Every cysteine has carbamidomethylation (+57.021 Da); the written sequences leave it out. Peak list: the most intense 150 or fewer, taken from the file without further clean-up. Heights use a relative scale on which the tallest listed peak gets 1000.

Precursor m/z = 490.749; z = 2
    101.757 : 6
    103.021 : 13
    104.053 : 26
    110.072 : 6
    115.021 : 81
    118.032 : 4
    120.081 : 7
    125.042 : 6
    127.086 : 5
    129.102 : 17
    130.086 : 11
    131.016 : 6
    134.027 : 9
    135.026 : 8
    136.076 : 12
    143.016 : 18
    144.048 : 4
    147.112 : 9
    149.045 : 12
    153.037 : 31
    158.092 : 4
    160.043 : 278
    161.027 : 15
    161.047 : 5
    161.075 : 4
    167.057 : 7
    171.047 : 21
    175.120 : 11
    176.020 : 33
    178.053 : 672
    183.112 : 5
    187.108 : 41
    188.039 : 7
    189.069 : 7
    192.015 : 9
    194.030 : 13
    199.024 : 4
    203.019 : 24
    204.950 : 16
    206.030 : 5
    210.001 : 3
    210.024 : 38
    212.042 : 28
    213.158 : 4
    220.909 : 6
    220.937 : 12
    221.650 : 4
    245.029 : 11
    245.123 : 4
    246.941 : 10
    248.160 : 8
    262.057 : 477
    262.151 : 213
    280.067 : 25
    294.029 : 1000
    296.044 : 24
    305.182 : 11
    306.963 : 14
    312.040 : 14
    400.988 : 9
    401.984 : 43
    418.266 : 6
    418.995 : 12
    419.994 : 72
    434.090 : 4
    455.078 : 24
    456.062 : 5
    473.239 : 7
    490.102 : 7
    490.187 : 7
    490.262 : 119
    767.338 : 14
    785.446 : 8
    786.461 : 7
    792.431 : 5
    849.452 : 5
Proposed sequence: MGM(ox)NIISAK - speculative / M(ox)GMNIISAK - speculative
The peaks do not settle the modification site.
Assigned peaks (top candidate): 104.053 [imm. M] | 129.102 [y1-H2O] | 130.086 [y1-NH3] | 147.112 [y1] | 161.075 [a2] | 189.069 [b2] | 305.182 [y3] | 418.266 [y4] | 792.431 [y7] | 849.452 [y8]

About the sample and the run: The proteins were cleaved with trypsin. Spectrometer: Orbitrap Fusion. The software merged each recognised isotope cluster into one peak at charge 1.